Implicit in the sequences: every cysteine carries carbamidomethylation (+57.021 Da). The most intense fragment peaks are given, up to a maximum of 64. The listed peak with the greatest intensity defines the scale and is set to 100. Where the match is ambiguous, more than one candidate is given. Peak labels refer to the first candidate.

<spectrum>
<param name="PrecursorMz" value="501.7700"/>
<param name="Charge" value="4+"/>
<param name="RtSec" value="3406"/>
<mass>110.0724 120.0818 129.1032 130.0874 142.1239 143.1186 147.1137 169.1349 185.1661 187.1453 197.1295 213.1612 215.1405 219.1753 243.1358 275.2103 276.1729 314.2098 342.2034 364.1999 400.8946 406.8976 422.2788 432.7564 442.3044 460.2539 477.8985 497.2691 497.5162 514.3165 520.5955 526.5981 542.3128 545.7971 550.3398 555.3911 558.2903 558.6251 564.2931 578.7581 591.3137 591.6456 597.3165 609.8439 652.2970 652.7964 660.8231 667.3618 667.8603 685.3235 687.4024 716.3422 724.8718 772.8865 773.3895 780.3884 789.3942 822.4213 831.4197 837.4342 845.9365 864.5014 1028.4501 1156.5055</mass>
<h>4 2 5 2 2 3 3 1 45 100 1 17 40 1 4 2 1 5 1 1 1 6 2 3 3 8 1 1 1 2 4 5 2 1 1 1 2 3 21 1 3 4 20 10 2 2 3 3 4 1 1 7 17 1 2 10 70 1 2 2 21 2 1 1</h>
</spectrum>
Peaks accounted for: 147.11: y1 +K, 275.21: y2 +K, 422.28: y3 +F, 550.34: y4 +Q, 687.40: y5 +H, 609.84: y9++, 406.90: y9+++, 667.36: y10++ +D, 724.87: y11++ +D, 789.39: y12++ +E, 526.60: y12+++, 845.94: y13++ +I, 564.29: y13+++, 597.32: y14+++ +V, 215.14: b2 +TL, 314.21: b3 +V, 129.10: y1-H2O, 130.09: y1-NH3, 780.39: y12-H2O++, 197.13: b2-H2O, 187.15: a2, 497.27: p-H2O++++, 497.52: p-NH3++++, 185.17: int LV-CO, 213.16: int LV, 243.14: int IE, 276.17: int FK, 342.20: int VIE, 110.07: imm H, 120.08: imm F, 667.86: y10++ M+1
Potential peptides:
1. TLVIEDDVRFEHQFKK - 90%
PTMs: none | Matched intensity: 85% | Bonds covered: 11 of 15 | Organism: Homo sapiens

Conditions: The analysed material came from Homo sapiens. Peptides were generated by digestion with trypsin. The fragmentation method was HCD.